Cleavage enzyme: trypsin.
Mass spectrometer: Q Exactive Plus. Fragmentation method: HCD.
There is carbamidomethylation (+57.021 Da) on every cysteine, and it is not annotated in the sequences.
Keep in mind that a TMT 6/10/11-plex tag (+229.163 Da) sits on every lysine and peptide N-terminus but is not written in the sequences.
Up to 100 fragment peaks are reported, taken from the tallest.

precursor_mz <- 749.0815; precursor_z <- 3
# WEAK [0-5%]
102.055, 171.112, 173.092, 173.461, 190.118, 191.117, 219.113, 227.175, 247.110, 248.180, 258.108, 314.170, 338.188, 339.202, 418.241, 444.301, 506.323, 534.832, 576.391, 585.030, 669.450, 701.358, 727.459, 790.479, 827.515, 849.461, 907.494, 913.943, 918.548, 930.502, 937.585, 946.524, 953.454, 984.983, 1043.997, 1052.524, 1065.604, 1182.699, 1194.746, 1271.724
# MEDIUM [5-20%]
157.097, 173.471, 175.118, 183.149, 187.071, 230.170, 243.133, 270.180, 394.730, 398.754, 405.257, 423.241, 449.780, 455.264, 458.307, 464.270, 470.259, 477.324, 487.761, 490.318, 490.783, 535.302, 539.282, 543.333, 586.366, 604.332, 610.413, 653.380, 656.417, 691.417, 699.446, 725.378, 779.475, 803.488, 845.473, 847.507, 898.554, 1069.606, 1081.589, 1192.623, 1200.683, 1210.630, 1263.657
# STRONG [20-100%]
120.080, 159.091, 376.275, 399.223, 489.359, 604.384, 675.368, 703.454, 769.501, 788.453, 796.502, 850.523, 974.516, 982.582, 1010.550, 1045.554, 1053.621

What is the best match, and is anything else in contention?
TICALGEAFAWPIQGLIR
Conf.: 99%

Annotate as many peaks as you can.
- imm(E), 102.055
- imm(F), 120.080
- imm(W), 159.091
- internal-LG, 171.112
- y1, 175.118
- internal-GE, 187.071
- internal-AF-CO, 191.117
- internal-AF, 219.113
- internal-LI, 227.175
- whole tag, 230.170
- internal-GEA, 258.108
- internal-PIQ, 339.202
- y7++, 398.754
- b2, 444.301
- y4, 458.307
- y5, 586.366
- b3, 604.332
- b4, 675.368
- y6, 699.446
- y7-NH3, 779.475
- b5, 788.453
- y7, 796.502
- b6, 845.473
- a7, 946.524
- b7, 974.516
- y8, 982.582
- b8, 1045.554
- y9, 1053.621
- b9, 1192.623
- y10, 1200.683
- b10, 1263.657
- y11, 1271.724